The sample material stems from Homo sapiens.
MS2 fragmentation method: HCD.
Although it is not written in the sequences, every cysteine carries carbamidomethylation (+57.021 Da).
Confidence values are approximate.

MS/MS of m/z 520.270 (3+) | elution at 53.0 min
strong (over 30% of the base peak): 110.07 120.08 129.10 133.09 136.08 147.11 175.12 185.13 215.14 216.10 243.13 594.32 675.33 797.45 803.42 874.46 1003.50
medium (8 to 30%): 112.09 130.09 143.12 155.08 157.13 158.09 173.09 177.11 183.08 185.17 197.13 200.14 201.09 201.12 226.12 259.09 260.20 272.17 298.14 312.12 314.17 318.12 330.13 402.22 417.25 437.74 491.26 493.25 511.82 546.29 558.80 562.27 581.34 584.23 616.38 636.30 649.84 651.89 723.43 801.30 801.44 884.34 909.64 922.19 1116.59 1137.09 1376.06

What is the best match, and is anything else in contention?
LEEALEAKEELER
Estimated confidence: almost certain, 99%

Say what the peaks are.
  175.12 y1
  215.14 a2
  675.33 y5
  874.46 y7
  1003.50 y8
  803.42 y6
  243.13 b2
  594.32 y10^2
  649.84 y11-H2O^2
  493.25 y8-H2O^2
  417.25 y3
  330.13 internal EEA
  558.80 y9^2
  158.09 y1-NH3
  402.22 y6^2
  1116.59 y9
  437.74 y7^2
  314.17 internal EAL
  546.29 y4
  312.12 internal EEA-H2O
  112.09 R-NH3 immonium

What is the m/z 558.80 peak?
m/z 558.80 is due to y9^2, that is, the last 9 residues (LEAKEELER), charge 2+.